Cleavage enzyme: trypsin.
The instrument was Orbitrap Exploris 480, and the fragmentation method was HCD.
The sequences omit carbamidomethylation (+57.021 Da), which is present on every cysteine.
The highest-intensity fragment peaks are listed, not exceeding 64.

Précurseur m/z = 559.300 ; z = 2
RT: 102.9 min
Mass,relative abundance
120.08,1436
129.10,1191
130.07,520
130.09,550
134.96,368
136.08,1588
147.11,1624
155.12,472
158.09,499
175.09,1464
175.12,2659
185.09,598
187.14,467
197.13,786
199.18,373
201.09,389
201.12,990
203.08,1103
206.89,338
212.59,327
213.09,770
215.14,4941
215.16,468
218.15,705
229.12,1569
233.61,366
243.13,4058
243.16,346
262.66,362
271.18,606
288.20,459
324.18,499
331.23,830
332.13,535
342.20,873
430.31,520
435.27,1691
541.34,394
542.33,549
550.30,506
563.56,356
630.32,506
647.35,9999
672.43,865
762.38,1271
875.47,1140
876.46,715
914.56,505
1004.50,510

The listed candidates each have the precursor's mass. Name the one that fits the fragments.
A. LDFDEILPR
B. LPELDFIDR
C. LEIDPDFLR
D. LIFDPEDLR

Option: C; peptide: LEIDPDFLR. Matched b and y ions stand at 3 for A, 3 for B, 10 for C and 3 for D.

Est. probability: 99%
Marked peaks: y1 (175.12), y2 (288.20), y3 (435.27), y4 (550.30), y5 (647.35), y5 2+ (324.18), y6 (762.38), y7 (875.47), y8 (1004.50), b2 (243.13), y1-NH3 (158.09), y2-NH3 (271.18), y5-NH3 (630.32), a2 (215.14), internal-DP-CO (185.09), internal-ID-CO (201.12), internal-DP (213.09), internal-ID (229.12), imm(F) (120.08)